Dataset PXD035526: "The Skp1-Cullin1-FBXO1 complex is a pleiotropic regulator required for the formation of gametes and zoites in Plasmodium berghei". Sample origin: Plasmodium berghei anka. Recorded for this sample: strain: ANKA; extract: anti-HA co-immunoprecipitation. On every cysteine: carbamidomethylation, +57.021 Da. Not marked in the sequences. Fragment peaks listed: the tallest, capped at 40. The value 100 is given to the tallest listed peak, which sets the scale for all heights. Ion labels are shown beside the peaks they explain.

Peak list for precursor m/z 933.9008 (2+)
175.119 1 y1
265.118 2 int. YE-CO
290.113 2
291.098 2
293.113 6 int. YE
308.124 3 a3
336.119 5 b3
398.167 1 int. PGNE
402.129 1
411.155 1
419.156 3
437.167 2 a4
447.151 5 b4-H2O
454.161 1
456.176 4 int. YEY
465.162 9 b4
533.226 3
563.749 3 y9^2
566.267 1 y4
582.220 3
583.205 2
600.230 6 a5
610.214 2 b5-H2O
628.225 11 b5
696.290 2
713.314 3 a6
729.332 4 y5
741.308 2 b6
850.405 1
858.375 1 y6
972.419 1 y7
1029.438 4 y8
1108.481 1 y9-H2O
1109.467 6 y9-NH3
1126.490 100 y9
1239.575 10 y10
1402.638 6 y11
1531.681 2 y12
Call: N[Deamidated]GYEYIPGNEYNYNR
Conf.: firm, 99%
Lower-ranked matches: nothing close
Mods: deamidation on N1
Calculated monoisotopic mass: 1865.7857 Da
Precursor mass error: +0.7 ppm
Explained intensity: 90%
Bonds covered: 10 of 14
Residues whose order the peaks leave open: N1-Y3, N12-N14